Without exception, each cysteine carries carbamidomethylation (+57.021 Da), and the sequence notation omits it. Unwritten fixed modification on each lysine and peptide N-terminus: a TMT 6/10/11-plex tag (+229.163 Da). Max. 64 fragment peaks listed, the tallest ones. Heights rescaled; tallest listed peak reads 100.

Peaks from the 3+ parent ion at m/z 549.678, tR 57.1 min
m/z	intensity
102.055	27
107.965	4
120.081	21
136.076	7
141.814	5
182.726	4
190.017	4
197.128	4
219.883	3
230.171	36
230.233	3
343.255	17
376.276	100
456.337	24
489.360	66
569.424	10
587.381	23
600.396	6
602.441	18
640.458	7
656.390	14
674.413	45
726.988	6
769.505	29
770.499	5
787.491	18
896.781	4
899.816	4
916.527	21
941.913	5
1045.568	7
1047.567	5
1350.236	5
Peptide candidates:
- LLMSLEELIK (confidence 0.99)
Modified residues: only the fixed ones
Bond coverage: 9 of 9
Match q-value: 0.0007
Protein: Utrophin (UTRN, P46939)
Observed mass: 1646.012 Da
Residues whose order the peaks leave open: none
Ions assigned:
- 102.06: immonium E
- 230.17: whole tag
- 343.26: b1
- 376.28: y1
- 456.34: b2
- 489.36: y2
- 587.38: b3
- 602.44: y3
- 656.39: b4-H2O
- 674.41: b4
- 787.49: b5
- 916.53: b6
- 1045.57: b7

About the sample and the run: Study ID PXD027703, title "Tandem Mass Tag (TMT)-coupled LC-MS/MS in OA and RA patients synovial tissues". Sample: Homo sapiens. Recorded for this sample: run type: fraction series; material: synovial tissue; mixed groups: rheumatoid arthritis pools and osteoarthritis pools; extract: high pH reversed-phase peptide fraction. Peptides were produced with trypsin as the protease. The peptide ions were fragmented by HCD; the mass spectrometer was Q Exactive.